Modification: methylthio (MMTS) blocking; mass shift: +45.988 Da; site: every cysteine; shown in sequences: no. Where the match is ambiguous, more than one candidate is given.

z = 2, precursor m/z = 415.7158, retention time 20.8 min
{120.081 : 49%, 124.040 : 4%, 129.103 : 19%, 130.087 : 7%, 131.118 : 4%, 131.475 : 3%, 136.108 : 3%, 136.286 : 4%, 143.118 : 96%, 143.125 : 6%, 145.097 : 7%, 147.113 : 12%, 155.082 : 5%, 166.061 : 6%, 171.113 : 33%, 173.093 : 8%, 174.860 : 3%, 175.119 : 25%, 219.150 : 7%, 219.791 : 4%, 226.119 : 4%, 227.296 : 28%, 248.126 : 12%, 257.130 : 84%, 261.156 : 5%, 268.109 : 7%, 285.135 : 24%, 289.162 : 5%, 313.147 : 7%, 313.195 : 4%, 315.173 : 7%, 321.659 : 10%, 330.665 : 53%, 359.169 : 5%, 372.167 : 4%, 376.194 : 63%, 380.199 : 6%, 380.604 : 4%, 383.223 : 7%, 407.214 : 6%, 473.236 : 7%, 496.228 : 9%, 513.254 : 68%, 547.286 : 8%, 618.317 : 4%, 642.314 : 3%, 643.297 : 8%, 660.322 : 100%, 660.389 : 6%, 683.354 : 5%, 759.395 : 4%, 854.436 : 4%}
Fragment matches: 120.081 imm(F) | 143.118 a2 | 171.113 b2 | 175.119 y1 | 248.126 y4-18^2 | 257.130 y4^2 | 285.135 int FH | 289.162 y2 | 321.659 y5-18^2 | 330.665 y5^2 | 359.169 y3-17 | 372.167 int FHS | 376.194 y3 | 380.199 y6^2 | 496.228 y4-17 | 513.254 y4 | 642.314 y5-18 | 643.297 y5-17 | 660.322 y5 | 759.395 y6
Best candidate: AVFHSNR, 0.99
Elemental formula: C36H55N13O10
Calculated mass: 829.4195 Da
Mass error: -2.9 ppm
Backbone bonds with an ion: 6 of 6
Residues whose order the peaks leave open: none

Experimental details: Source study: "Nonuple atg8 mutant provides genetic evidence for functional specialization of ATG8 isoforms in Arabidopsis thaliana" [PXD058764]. The sample derives from Arabidopsis thaliana. Recorded for this sample: strain: Col-0; material: seedlings, 7-day-old; extract: streptavidin pull-down of biotinylated proteins, on-bead trypsin digest. The digestion used trypsin. The peptide ions were fragmented by HCD; the mass spectrometer was Orbitrap Exploris 480.